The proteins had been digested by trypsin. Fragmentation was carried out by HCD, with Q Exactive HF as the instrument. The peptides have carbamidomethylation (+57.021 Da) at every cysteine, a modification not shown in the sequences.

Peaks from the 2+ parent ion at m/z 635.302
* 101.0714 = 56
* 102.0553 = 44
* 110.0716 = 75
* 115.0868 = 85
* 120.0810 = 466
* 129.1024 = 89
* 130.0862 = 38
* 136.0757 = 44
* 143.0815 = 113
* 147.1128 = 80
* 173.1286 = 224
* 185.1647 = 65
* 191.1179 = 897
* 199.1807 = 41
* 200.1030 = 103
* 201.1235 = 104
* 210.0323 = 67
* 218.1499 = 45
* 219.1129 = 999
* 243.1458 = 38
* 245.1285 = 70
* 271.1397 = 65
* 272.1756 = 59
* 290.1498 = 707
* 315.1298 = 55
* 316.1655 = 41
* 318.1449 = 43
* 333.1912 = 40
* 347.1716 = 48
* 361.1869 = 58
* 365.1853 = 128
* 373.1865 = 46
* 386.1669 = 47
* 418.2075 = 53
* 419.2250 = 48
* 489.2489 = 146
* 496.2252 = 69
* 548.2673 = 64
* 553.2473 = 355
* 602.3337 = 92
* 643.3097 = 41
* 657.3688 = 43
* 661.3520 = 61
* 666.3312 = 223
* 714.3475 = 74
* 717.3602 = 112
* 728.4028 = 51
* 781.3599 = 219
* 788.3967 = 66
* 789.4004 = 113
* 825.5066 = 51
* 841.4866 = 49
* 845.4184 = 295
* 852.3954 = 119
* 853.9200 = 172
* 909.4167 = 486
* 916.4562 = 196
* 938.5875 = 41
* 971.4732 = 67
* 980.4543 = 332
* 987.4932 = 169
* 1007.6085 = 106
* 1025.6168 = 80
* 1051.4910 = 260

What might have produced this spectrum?
  AFAAGADIGMM[Oxidation]AK (good, 95%)

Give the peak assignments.
115.0868 AA-CO internal | 120.0810 immonium F | 129.1024 y1-H2O | 130.0862 y1-NH3 | 143.0815 AA internal | 147.1128 y1 | 191.1179 a2 | 200.1030 AAG internal | 201.1235 y2-NH3 | 218.1499 y2 | 219.1129 b2 | 271.1397 AAGA internal | 290.1498 b3 | 315.1298 AGAD internal | 333.1912 a4 | 347.1716 FAAG internal | 361.1869 b4 | 365.1853 y3 | 418.2075 b5 | 489.2489 b6 | 496.2252 y4 | 553.2473 y5 | 602.3337 y6-CH4SO | 666.3312 y6 | 717.3602 b8 | 781.3599 y7 | 788.3967 y8-CH4SO | 845.4184 y9-CH4SO | 852.3954 y8 | 909.4167 y9 | 916.4562 y10-CH4SO | 980.4543 y10 | 987.4932 y11-CH4SO | 1051.4910 y11